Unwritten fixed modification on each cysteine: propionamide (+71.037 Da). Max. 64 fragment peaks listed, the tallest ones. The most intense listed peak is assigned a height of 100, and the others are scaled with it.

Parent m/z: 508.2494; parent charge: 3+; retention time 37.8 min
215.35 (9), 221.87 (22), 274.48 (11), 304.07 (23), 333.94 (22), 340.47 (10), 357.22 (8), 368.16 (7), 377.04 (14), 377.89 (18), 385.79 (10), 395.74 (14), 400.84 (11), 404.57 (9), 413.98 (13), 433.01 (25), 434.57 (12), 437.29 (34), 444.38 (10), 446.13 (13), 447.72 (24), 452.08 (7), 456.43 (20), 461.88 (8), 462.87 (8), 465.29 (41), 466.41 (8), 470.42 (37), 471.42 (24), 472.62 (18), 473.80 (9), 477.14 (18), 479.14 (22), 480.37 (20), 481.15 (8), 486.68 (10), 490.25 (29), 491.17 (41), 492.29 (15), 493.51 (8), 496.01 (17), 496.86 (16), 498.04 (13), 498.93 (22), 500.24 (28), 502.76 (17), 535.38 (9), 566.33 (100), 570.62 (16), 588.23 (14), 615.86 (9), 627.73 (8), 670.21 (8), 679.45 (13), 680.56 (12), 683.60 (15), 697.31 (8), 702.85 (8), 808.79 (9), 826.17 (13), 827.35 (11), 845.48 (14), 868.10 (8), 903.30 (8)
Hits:
1) EKVDDQEIEYVR (firm)
PTMs: none
Molecular formula: C65H103N17O25
Mass error: -3.1 ppm
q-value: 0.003
From protein: GTP cyclohydrolase 1 type 2 homolog (CPZ25_002820, A0A4P9C4P2)
Taxon: Eubacterium maltosivorans
Observed mass: 1521.726 Da
Peaks accounted for: 357.22: b3, 437.29: y3, 465.29: y11+++, 470.42: b8-H2O++, 566.33: y4, 679.45: y5, 697.31: y11++ or b6-H2O

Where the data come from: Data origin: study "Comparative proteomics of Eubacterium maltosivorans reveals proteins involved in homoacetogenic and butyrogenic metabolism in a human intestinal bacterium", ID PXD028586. The biological source of the sample is Eubacterium maltosivorans. Experimental condition: material: cells; time: late exponential phase. Protease for the digest: trypsin. Note that the data were acquired on LTQ Orbitrap with CID fragmentation. Fragment masses are of low resolution, good to about 0.5 m/z.